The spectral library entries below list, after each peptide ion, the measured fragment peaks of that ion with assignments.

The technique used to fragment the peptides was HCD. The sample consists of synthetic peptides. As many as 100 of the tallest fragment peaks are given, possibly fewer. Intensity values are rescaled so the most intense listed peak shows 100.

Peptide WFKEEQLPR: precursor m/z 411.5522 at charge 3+
110.071	4;
112.087	4 (Imm-R-NH3);
115.086	4;
120.081	31 (Imm-F);
129.065	7;
129.102	100;
130.065	6;
130.086	14;
132.081	20;
136.076	23;
143.118	10;
147.113	25;
158.060	5;
159.092	41 (Imm-W);
170.060	75;
173.128	6;
175.119	26 (y1);
183.148	4;
187.144	4;
197.128	4;
199.181	7;
231.111	4;
233.164	8;
240.098	11;
240.655	6;
246.181	4;
249.160	28;
254.651	4;
255.146	6 (y2-NH3);
257.197	8;
261.157	4;
272.172	71 (y2);
276.170	14;
277.153	6;
289.133	7;
297.119	6;
306.158	5 (a2);
314.150	6;
317.125	5;
324.713	30;
326.170	4;
328.189	4;
347.535	6;
352.157	4 (b5-NH3++);
357.714	9;
365.183	9;
371.238	6;
373.720	6;
379.194	5;
380.217	8;
382.207	7;
385.196	4;
385.255	28 (y3);
387.203	4;
391.220	11;
393.215	6;
396.545	4;
399.875	7;
400.201	18;
402.222	15;
402.718	7;
404.889	4;
405.221	7;
405.877	75 (prec-NH3+++);
409.765	30;
416.286	6;
441.735	12 (y7-NH3++);
445.222	6 (b3-NH3);
448.732	14;
450.251	34 (y7++);
455.241	4;
463.229	5;
465.282	8;
496.289	9 (y4-NH3);
508.301	6;
511.276	18;
513.319	17 (y4);
514.316	4;
514.781	6 (y8-H2O++);
515.278	9;
522.267	21;
523.785	69 (y8++);
529.301	7;
538.318	14;
543.806	5;
544.320	4;
545.331	32;
551.796	4;
559.786	4;
567.821	5;
574.266	11 (b4-NH3);
576.314	5;
642.355	16 (y5);
703.313	9 (b5-NH3);
708.394	28;
720.335	5 (b5);
723.392	4;
753.392	7 (y6-H2O);
754.380	4 (y6-NH3);
771.401	56 (y6)
Confidence: high, 99%